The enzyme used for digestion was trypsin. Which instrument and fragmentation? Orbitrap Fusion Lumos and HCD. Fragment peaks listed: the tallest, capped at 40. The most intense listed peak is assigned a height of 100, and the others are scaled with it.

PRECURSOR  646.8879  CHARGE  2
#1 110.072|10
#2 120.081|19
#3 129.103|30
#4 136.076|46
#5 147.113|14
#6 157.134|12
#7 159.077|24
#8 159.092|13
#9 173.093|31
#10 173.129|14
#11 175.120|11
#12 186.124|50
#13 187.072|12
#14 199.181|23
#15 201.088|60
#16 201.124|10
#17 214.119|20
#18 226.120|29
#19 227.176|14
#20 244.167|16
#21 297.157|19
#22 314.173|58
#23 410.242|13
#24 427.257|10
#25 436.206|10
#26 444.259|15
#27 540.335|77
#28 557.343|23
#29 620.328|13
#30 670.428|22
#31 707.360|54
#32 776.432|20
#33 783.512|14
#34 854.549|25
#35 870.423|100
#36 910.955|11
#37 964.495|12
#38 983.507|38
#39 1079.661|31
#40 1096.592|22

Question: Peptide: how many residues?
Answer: It contains 12 residues.

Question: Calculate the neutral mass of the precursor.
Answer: From (m/z − 1.00728) × 2 we get 1291.761 Da.

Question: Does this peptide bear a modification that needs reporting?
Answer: No.

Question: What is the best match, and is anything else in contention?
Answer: NVPQALIIAPTR
Est. probability: 99%

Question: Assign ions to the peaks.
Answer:
y1 175.120
a2 186.124
b2 214.119
internal PQA 297.157
internal PQAL 410.242
y4 444.259
y10 2+ 540.335
y5 557.343
y6 670.428
y7 783.512
y8 854.549
y10 1079.661

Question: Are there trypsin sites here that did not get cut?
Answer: No missed cleavages.

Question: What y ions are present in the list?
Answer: y1, y4, y5, y6, y7, y8 and y10.

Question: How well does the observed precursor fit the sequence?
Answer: By calculation the m/z is 646.8879, which means an error of 0.0 ppm.

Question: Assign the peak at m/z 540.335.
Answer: Identity of m/z 540.335: y10 2+ - the last 10 residues (PQALIIAPTR), charge 2+.